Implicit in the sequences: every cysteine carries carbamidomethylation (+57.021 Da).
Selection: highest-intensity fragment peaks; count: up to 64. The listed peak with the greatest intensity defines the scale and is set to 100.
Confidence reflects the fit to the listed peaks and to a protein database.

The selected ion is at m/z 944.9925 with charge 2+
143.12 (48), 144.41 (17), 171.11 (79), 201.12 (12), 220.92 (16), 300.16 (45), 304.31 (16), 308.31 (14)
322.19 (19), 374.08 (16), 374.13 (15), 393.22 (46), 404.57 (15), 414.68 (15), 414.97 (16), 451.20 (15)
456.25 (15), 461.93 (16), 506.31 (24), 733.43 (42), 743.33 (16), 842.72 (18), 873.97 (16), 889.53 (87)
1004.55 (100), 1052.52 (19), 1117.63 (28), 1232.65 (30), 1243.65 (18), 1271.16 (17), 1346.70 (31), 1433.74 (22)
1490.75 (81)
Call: AVEVGSNDIDGVNIIAFR
Assignment confidence: 99%
Mods: none; Molecular formula: C82H133N23O28; Calculated mass: 1887.9690 Da; Precursor error: +0.7 ppm; Share of listed intensity explained: 72%; Bonds covered: 13 of 17; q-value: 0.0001; Protein match: NODAL modulator 1 (NOMO2, A0A671U6Y2); Location: 1034-1051; Measured neutral mass: 1887.970 Da
Ions assigned:
143.12 (48) [a2+], 144.41 (17) [?], 171.11 (79) [b2+], 201.12 (12) [?], 220.92 (16) [?], 300.16 (45) [b3+], 304.31 (16) [?], 308.31 (14) [?]
322.19 (19) [y2+], 374.08 (16) [?], 374.13 (15) [int(GSND)], 393.22 (46) [y3+], 404.57 (15) [?], 414.68 (15) [?], 414.97 (16) [?], 451.20 (15) [?]
456.25 (15) [b5+], 461.93 (16) [?], 506.31 (24) [y4+], 733.43 (42) [y6+], 743.33 (16) [?], 842.72 (18) [?], 873.97 (16) [?], 889.53 (87) [y8+]
1004.55 (100) [y9+], 1052.52 (19) [?], 1117.63 (28) [y10+], 1232.65 (30) [y11+], 1243.65 (18) [?], 1271.16 (17) [?], 1346.70 (31) [y12+], 1433.74 (22) [y13+]
1490.75 (81) [y14+]

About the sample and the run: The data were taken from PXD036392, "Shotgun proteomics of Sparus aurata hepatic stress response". The material is from Sparus aurata. Conditions of this sample: material: liver; trial: overcrowding; time: 54 days. Cleaved with trypsin. Spectra were acquired on Q Exactive.